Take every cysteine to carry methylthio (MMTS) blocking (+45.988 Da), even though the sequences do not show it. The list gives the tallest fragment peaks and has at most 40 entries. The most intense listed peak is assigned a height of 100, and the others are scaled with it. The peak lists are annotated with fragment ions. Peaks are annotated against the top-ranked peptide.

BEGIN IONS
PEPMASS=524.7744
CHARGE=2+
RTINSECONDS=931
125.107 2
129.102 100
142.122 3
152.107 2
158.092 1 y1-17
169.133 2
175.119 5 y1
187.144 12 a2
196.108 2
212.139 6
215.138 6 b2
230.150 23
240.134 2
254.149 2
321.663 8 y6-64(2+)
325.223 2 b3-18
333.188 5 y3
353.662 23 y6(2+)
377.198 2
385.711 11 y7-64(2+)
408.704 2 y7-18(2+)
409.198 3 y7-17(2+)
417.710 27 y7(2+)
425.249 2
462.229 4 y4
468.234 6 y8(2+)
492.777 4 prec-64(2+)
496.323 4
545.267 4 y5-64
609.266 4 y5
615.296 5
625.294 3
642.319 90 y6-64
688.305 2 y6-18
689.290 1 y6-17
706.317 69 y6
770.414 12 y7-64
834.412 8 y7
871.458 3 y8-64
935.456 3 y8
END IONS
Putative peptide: LTKPM(ox)ESAR, probability 0.99
Modifications: oxidation on M5 | Formula: C43H77N13O15S | Mass error: -3.8 ppm | Matched intensity: 66% | Backbone bonds with an ion: 7 of 8 | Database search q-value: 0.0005 | Neutral mass: 1047.534 Da | Residues the ladder does not order: S7-A8

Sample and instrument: The specimen is from Marchantia polymorpha. Digestion enzyme: trypsin. The mass spectrometer used was Orbitrap Exploris 480, with HCD as the fragmentation method.